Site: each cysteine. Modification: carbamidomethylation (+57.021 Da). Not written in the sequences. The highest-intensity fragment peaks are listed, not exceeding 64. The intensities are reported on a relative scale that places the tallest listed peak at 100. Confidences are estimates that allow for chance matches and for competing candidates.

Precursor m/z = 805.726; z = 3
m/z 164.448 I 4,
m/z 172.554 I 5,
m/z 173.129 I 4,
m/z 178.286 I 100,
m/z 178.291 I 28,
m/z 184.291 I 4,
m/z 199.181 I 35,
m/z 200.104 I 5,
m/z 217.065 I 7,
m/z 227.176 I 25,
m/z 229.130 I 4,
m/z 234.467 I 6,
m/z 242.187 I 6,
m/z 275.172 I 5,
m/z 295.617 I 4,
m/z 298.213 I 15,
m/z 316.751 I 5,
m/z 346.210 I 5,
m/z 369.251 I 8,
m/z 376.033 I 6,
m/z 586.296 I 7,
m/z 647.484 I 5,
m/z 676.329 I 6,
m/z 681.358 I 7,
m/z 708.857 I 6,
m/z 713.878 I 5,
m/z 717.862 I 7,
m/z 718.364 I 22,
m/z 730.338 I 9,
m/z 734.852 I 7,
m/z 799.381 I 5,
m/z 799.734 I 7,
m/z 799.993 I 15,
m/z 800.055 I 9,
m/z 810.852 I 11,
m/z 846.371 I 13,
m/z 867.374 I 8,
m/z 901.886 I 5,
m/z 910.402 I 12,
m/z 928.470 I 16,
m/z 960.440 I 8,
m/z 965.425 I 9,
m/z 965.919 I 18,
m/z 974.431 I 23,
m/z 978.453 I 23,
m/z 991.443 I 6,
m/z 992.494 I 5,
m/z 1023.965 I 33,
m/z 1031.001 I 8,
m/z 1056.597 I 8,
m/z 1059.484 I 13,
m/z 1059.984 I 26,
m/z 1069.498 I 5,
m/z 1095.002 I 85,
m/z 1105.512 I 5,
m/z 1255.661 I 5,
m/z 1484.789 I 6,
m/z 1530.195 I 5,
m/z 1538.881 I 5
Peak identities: y20(2+) (1095.002) | a2 (199.181) | y18(2+) (1023.965) | y19(2+) isotope (1059.984) | b2 (227.176) | y17(2+) (974.431) | b14(2+) (718.364) | y17-NH3(2+) (965.919) | b3 (298.213) | y19(2+) (1059.484) | y15(2+) (846.371) | y16(2+) (910.402) | y14(2+) (810.852) | y20(3+) (730.338) | p-NH3(3+) (800.055) | y17-H2O(2+) (965.425) | y7 (867.374) | b4 (369.251) | y16-NH3(2+) (901.886) | int QA (200.104) | y3 (346.210) | y2 (275.172)
Candidate: LIAAVQQATNGHCAICETMAQK, probability 99%
Formula: C99H167N31O33S3 | Share of listed intensity explained: 52% | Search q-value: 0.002 | Protein match: HTH-type transcriptional regulator MalT (malT, Q8X701) | Protein positions: 78-99 | Taxon: Escherichia coli | Observed mass: 2414.156 Da | Specificity: one end was not made by the enzyme

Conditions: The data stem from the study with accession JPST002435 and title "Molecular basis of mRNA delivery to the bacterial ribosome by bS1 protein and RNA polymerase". Derived from Escherichia coli. Conditions of this sample: fraction: peptide SEC fraction 8. Protease for the digest: trypsin. Recorded with HCD fragmentation (instrument: Orbitrap Fusion Lumos).